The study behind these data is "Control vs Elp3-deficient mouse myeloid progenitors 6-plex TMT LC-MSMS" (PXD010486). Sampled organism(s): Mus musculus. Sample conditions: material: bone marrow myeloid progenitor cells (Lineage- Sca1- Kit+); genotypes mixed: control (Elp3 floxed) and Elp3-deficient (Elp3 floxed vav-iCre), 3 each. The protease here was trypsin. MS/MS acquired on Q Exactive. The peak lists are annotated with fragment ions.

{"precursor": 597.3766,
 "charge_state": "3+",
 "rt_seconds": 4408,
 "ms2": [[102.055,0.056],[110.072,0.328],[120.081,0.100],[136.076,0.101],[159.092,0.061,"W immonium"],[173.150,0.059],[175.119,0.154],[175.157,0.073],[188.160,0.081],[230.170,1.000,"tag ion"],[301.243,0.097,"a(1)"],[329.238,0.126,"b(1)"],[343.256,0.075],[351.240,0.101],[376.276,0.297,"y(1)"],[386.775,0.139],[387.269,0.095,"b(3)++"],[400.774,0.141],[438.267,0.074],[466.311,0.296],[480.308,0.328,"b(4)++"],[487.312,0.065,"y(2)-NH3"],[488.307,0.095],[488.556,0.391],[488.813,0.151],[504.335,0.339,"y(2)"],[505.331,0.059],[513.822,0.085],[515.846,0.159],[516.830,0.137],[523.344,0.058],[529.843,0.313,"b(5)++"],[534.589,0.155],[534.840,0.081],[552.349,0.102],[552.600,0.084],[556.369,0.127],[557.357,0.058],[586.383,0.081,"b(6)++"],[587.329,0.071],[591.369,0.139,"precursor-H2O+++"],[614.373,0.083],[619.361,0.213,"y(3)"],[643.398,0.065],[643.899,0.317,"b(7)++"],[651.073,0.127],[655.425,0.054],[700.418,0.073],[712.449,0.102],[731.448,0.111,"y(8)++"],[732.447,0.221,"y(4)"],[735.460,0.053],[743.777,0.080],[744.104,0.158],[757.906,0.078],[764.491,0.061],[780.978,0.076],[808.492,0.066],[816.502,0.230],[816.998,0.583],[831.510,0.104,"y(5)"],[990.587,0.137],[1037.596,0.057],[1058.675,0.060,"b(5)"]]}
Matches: {"[TMT6plex]-VK[TMT6plex]SWVIDQK[TMT6plex]": "almost certain"}
Calculated monoisotopic mass: 1789.1070 Da
Source protein: Obg-like ATPase 1 (Ola1, Q9CZ30)
Location: 189-197
Neutral mass: 1789.108 Da
Order not fixed by the main ion series: K2-S3